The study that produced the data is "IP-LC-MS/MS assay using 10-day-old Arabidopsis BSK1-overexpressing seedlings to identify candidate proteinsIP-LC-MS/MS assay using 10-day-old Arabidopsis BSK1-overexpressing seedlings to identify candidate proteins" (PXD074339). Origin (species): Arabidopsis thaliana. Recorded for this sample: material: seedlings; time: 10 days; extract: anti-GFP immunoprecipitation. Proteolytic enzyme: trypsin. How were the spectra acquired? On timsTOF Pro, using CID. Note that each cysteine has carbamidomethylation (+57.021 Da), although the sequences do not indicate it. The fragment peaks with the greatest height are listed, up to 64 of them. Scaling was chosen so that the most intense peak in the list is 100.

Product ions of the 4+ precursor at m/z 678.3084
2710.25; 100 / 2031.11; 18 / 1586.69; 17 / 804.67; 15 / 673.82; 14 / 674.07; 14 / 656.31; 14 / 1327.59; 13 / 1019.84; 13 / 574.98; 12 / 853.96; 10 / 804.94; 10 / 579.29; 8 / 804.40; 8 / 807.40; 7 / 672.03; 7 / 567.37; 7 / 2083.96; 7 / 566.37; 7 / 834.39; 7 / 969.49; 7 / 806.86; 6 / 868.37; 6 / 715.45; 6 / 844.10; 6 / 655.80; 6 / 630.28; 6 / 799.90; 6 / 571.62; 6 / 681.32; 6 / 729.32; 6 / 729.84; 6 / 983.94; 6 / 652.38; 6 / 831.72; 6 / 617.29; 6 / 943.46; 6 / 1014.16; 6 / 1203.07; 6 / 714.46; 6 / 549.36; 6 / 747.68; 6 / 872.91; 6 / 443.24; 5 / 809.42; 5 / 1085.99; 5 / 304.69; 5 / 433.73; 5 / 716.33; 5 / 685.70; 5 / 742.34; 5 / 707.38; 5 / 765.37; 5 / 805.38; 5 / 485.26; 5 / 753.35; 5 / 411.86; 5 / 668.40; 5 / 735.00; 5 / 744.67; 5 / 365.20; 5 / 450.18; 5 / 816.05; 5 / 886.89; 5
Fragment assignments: 1586.69 b(13) | 806.86 y(12)²⁺ | 655.80 b(11)-H2O²⁺ | 630.28 y(14)³⁺ | 681.32 y(5) | 809.42 y(6) | 707.38 b(6) | 805.38 b(7)-NH3 | 365.20 b(4) | 886.89 b(14)²⁺
Proposed peptide: GGLHRWDFETEEEWEKYNEQK [90%]
Chemical formula: C121H168N32O40 | Mass error: -1.9 ppm | Intensity explained: 12% | Bonds covered: 8 of 20 | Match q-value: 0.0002 | Precursor neutral mass: 2709.204 Da | Order not shown by the fragments: G1-H4, R5-W6, F8-E9, T10-E13, Y17-K21